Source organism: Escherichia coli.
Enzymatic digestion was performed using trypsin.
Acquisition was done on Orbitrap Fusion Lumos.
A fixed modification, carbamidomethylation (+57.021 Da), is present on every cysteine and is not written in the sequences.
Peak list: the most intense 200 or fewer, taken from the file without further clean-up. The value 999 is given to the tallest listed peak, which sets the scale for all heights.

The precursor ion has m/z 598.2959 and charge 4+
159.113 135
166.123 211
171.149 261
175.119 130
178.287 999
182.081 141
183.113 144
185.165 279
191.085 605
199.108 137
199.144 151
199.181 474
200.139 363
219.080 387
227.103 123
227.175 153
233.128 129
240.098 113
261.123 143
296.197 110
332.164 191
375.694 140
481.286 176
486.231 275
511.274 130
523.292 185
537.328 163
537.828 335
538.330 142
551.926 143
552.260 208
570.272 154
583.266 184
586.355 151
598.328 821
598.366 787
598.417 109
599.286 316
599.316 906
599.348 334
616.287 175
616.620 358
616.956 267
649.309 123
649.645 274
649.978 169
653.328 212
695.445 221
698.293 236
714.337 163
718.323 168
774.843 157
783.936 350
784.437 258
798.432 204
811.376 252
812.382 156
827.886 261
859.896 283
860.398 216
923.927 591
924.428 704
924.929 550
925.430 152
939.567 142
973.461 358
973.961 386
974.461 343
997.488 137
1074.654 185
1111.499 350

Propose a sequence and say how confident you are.
SMIIVGAGLNHWYHLDMNYR (prob. 0.99)

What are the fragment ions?
y1 (175.119) | a2 (191.085) | b2 (219.080) | b3 (332.164) | y4 (583.266) | y15^3+ (616.287) | y15^3+ 13C (616.620) | y15^3+ 13C2 (616.956) | y16^3+ (649.309) | y16^3+ 13C (649.645) | y16^3+ 13C2 (649.978) | y5 (698.293) | y11^2+ (774.843) | y6 (811.376) | y6 13C (812.382) | y13^2+ (859.896) | y13^2+ 13C (860.398) | y15^2+ (923.927) | y15^2+ 13C (924.428) | y15^2+ 13C2 (924.929) | y15^2+ 13C3 (925.430) | y16^2+ (973.461) | y16^2+ 13C (973.961) | y16^2+ 13C2 (974.461) | y8 (1111.499)

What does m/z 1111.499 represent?
The peak at m/z 1111.499 belongs to y8, i.e. the last 8 residues (YHLDMNYR), charge 1+.

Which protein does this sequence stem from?
Respiratory nitrate reductase 1 alpha chain (narG, P09152), residues 537 to 556.

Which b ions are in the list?
b2 and b3.

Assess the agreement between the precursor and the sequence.
Calculation gives m/z 598.2938, hence an error of +3.6 ppm.